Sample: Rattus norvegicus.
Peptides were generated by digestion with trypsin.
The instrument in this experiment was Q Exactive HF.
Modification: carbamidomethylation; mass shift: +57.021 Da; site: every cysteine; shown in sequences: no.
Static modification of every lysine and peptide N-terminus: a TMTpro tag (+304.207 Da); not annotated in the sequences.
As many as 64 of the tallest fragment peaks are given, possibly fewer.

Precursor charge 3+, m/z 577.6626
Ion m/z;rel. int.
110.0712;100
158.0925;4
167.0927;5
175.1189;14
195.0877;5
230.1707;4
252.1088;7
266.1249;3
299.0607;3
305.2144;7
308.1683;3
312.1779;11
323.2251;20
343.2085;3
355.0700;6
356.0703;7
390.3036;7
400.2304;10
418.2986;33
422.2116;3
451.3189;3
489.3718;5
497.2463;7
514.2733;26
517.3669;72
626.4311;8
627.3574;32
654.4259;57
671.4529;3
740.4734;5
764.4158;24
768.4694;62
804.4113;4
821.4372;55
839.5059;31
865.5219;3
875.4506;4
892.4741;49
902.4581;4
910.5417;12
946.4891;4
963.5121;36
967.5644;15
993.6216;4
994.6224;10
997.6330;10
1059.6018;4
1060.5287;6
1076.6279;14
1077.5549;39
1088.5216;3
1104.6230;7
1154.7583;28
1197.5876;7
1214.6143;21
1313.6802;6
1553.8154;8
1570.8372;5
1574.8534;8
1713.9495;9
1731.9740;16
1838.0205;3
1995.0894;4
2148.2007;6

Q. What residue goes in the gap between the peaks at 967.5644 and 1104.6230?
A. The residue matching the gap of 137.0586 is histidine (H), residue mass 137.0589.

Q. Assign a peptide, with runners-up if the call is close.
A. LVHNAAGHLNGPAR
Match confidence: secure, 99%

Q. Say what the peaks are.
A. {"immonium H": 110.07, "y1-NH3": 158.09, "internal-GH-CO": 167.09, "y1": 175.12, "internal-GH": 195.09, "internal-HN": 252.11, "internal-AGH": 266.12, "intact tag": 305.21, "y3": 343.21, "a1": 390.30, "y4": 400.23, "b1": 418.30, "internal-VHNA": 422.21, "a2": 489.37, "y5-NH3": 497.25, "y5": 514.27, "b2": 517.37, "a3": 626.43, "y6": 627.36, "b3": 654.43, "a4": 740.47, "y7": 764.42, "b4": 768.47, "y8-NH3": 804.41, "y8": 821.44, "b5": 839.51, "y9-NH3": 875.45, "y9": 892.47, "b6": 910.54, "y10-NH3": 946.49, "y10": 963.51, "b7": 967.56, "y11-NH3": 1060.53, "a8": 1076.63, "y11": 1077.55, "b8": 1104.62, "y12-NH3": 1197.59, "y12": 1214.61, "y13": 1313.68}

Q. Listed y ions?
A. y1, y3, y4, y5, y6, y7, y8, y9, y10, y11, y12 and y13.

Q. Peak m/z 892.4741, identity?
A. m/z 892.4741 represents y9, namely the last 9 residues (AGHLNGPAR), charge 1+.

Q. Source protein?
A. WD repeat and FYVE domain-containing protein 3 (Wdfy3, A0A8I6A7K7), residues 1368 to 1381 (shared; other genes: 1).